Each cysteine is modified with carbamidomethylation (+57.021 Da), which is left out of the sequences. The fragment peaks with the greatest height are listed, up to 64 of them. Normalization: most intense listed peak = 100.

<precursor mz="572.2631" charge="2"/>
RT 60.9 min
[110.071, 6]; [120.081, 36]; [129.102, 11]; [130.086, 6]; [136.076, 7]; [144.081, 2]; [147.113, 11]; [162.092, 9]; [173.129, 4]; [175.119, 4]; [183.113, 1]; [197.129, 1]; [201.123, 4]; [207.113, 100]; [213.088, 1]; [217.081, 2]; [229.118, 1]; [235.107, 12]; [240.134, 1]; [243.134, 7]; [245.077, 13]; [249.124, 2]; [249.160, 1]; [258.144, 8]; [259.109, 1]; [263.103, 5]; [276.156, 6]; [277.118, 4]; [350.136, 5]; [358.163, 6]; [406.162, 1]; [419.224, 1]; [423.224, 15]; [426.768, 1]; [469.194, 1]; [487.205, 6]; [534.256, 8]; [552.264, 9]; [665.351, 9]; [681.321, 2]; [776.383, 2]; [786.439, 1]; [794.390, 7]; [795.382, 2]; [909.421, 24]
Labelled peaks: 147.11: y(1) | 276.16: y(2) | 423.22: y(3) | 552.26: y(4) | 665.35: y(5) | 794.39: y(6) | 909.42: y(7) | 235.11: b(2) | 350.14: b(3) | 129.10: y(1)-H2O | 130.09: y(1)-NH3 | 258.14: y(2)-H2O | 534.26: y(4)-H2O | 776.38: y(6)-H2O | 207.11: a(2) | 217.08: DE-CO internal | 243.13: EI internal | 245.08: DE internal | 249.12: EF-CO internal | 259.11: EF-H2O internal | 263.10: FD internal | 277.12: EF internal | 358.16: DEI internal | 406.16: EFE internal | 487.21: DEIE internal | 120.08: immonium F
Putative peptide: SFDEIEFEK
Confidence in the match: 0.99
Mods: none
Elemental formula: C52H74N10O19
Monoisotopic mass: 1142.5132 Da
Error: -1.3 ppm
Bonds covered: 7 of 8
Residues the ladder does not order: S1-F2

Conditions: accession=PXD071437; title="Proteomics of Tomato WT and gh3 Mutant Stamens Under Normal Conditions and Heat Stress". The origin of the sample is Solanum lycopersicum. Proteolysis was carried out with trypsin. These spectra were measured on Q Exactive.